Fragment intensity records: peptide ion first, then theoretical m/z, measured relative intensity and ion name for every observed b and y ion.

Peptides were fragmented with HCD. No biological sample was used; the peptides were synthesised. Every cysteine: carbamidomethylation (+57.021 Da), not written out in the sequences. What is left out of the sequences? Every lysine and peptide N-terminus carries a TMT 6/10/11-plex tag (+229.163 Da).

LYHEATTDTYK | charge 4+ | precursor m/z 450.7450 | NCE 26
270.173 (90) (y2^2)
320.697 (20) (y3^2)
322.192 (60) (b3^2)
376.276 (999) (y1)
386.713 (130) (b4^2)
422.232 (140) (b5^2)
472.756 (170) (b6^2)
506.318 (90) (b2)
514.777 (70) (y7^2)
523.279 (70) (b7^2)
539.339 (360) (y2)
580.793 (569) (b8^2)
631.317 (240) (b9^2)
640.387 (50) (y3)
643.377 (20) (b3)
772.419 (20) (b4)

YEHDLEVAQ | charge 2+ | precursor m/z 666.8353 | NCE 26
147.076 (100) (y1)
218.114 (100) (y2)
317.182 (20) (y3)
387.685 (130) (b4^2)
444.227 (140) (b5^2)
508.748 (999) (b6^2)
522.276 (20) (b2)
558.282 (440) (b7^2)
593.801 (200) (b8^2)
659.335 (30) (b3)
774.362 (80) (b4)
887.446 (60) (b5)
1016.489 (190) (b6)
1115.557 (140) (b7)
1186.594 (80) (b8)

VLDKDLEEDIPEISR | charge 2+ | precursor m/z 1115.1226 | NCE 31
175.119 (100) (y1)
262.151 (40) (y2)
329.239 (100) (b1)
375.235 (130) (y3)
442.323 (70) (b2)
557.350 (260) (b3)
601.330 (250) (y5)
714.414 (999) (y6)
758.419 (110) (b9^2)
814.961 (90) (b10^2)
829.441 (90) (y7)
836.951 (480) (y12^2)
894.465 (40) (y13^2)
914.608 (30) (b4)
928.009 (60) (b12^2)
951.007 (60) (y14^2)
958.484 (110) (y8)
1028.067 (20) (b14^2)
1029.635 (330) (b5)
1087.527 (60) (y9)
1142.719 (40) (b6)
1200.611 (290) (y10)
1271.761 (90) (b7)
1315.638 (40) (y11)
1400.804 (60) (b8)
1515.831 (500) (b9)
1628.915 (100) (b10)
1672.896 (90) (y12)
1787.922 (20) (y13)
1855.010 (20) (b12)

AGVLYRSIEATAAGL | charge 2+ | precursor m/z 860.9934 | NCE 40
132.102 (300) (y1)
189.123 (539) (y2)
260.160 (120) (y3)
301.207 (430) (b1)
358.229 (420) (b2)
457.297 (769) (b3)
488.793 (160) (b7^2)
545.335 (100) (b8^2)
570.381 (999) (b4)
609.856 (659) (b9^2)
645.374 (330) (b10^2)
695.898 (679) (b11^2)
731.417 (350) (b12^2)
733.445 (400) (b5)
745.409 (40) (y8)
766.935 (160) (b13^2)
795.446 (80) (b14^2)
889.546 (60) (b6)
988.542 (30) (y10)
1151.605 (80) (y11)
1218.704 (140) (b9)
1264.690 (60) (y12)
1289.741 (50) (b10)
1363.758 (60) (y13)
1390.789 (60) (b11)
1420.779 (120) (y14)
1461.826 (30) (b12)

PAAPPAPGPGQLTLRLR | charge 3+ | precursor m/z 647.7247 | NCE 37
175.119 (200) (y1)
222.656 (10) (y3^2)
288.203 (30) (y2)
386.264 (30) (y6^2)
398.260 (250) (b2)
450.293 (20) (y7^2)
469.297 (999) (b3)
527.330 (170) (y9^2)
555.841 (30) (y10^2)
566.350 (80) (b4)
604.367 (519) (y11^2)
639.886 (30) (y12^2)
658.436 (50) (y5)
663.403 (20) (b5)
688.412 (80) (y13^2)
734.440 (360) (b6)
736.938 (460) (y14^2)
771.520 (30) (y6)
772.457 (70) (y15^2)
807.976 (50) (y16^2)
827.486 (30) (b15^2)
884.028 (50) (b16^2)
888.514 (40) (b8)
899.578 (10) (y7)
956.600 (20) (y8)
1053.653 (30) (y9)
1110.674 (40) (y10)
1207.727 (40) (y11)
1375.817 (10) (y13)

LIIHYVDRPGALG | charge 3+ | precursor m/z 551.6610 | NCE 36
189.123 (40) (y2)
343.254 (170) (b1)
353.744 (390) (b4^2)
414.235 (60) (y5)
435.276 (60) (b5^2)
456.338 (579) (b2)
484.810 (10) (b6^2)
542.324 (20) (b7^2)
542.780 (70) (y10^2)
569.422 (999) (b3)
570.336 (110) (y6)
620.374 (20) (b8^2)
685.363 (170) (y7)
697.411 (30) (b10^2)
706.481 (110) (b4)
732.930 (100) (b11^2)
784.431 (410) (y8)
947.495 (450) (y9)
1084.553 (40) (y10)

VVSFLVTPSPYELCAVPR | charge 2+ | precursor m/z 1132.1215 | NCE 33
175.119 (60) (y1)
272.172 (290) (y2)
329.239 (999) (b1)
371.240 (50) (y3)
428.307 (759) (b2)
442.277 (40) (y4)
515.339 (539) (b3)
602.308 (50) (y5)
644.821 (20) (y11^2)
662.407 (679) (b4)
695.345 (10) (y12^2)
715.392 (160) (y6)
775.492 (969) (b5)
844.435 (20) (y7)
874.560 (849) (b6)
975.608 (649) (b7)
1007.498 (10) (y8)
1104.551 (110) (y9)
1159.692 (60) (b9)
1191.583 (40) (y10)
1288.635 (619) (y11)
1389.683 (380) (y12)
1488.752 (170) (y13)
1548.851 (10) (b12)
1601.836 (70) (y14)
1748.904 (30) (y15)
1835.936 (50) (y16)
1935.004 (30) (y17)

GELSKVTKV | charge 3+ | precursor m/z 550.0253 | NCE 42
118.086 (33) (y1)
287.192 (322) (b1)
416.234 (999) (b2)
475.344 (411) (y2)
487.308 (577) (b5^2)
516.863 (111) (y5^2)
529.318 (455) (b3)
536.842 (366) (b6^2)
560.379 (300) (y6^2)
576.392 (943) (y3)
587.366 (278) (b7^2)
616.350 (266) (b4)
616.921 (322) (y7^2)
675.460 (533) (y4)
681.442 (144) (y8^2)
973.608 (78) (b5)
1072.677 (67) (b6)
1173.724 (44) (b7)

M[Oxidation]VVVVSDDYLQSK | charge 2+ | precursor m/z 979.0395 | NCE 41
376.276 (999) (y1)
377.206 (589) (b1)
463.308 (999) (y2)
476.274 (360) (b2)
575.342 (420) (b3)
591.366 (629) (y3)
674.411 (170) (b4)
704.450 (330) (y4)
867.514 (410) (y5)
982.541 (240) (y6)
1097.568 (120) (y7)
1184.600 (270) (y8)
1283.668 (120) (y9)
1382.736 (100) (y10)

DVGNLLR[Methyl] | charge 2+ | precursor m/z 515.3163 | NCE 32
189.135 (999) (y1)
345.197 (330) (b1)
415.303 (30) (y3)
444.266 (90) (b2)
501.287 (70) (b3)
586.367 (130) (y5)
615.330 (529) (b4)
685.436 (440) (y6)
728.414 (849) (b5)
841.498 (639) (b6)

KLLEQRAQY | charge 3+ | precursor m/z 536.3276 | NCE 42
182.081 (220) (y1)
294.218 (410) (b1^2)
310.140 (30) (y2)
350.760 (480) (b2^2)
407.302 (639) (b3^2)
471.823 (999) (b4^2)
535.852 (609) (b5^2)
537.278 (80) (y4)
587.428 (110) (b1)
649.421 (90) (b7^2)
665.337 (589) (y5)
700.512 (60) (b2)
794.379 (240) (y6)
813.596 (40) (b3)
907.463 (240) (y7)
942.639 (60) (b4)
1020.547 (310) (y8)
1070.697 (40) (b5)